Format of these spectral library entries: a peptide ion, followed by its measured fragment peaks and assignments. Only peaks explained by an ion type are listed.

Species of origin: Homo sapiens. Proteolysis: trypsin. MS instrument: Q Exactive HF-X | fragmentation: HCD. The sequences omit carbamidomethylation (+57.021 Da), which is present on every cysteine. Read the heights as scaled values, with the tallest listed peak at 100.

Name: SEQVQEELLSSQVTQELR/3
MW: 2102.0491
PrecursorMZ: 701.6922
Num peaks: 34
101.072 32 Q immonium
175.071 14 int. SS
175.119 28 y1
183.112 9 int. LS-H2O
189.087 20 a2
200.139 11 int. QV-CO
201.124 8 int. LS
216.097 16 int. SQ
217.082 27 b2
228.135 11 int. QV
258.108 11 int. EQ
288.203 25 y2
303.129 11 int. SSQ
345.139 41 b3
356.191 10 int. QVQ
387.151 8 int. QEE
416.212 9 a4
417.244 18 y3
428.238 9 y7-H2O(2+)
444.211 10 b4
500.236 6 int. QEEL
545.305 31 y4
572.271 10 b5
646.352 100 y5
745.417 66 y6
830.352 27 b7
856.455 11 y7-NH3
873.478 26 y7
926.415 11 b8-NH3
943.438 27 b8
960.508 32 y8
1047.545 52 y9
1056.516 10 b9
1160.621 16 y10
ID confidence: 99%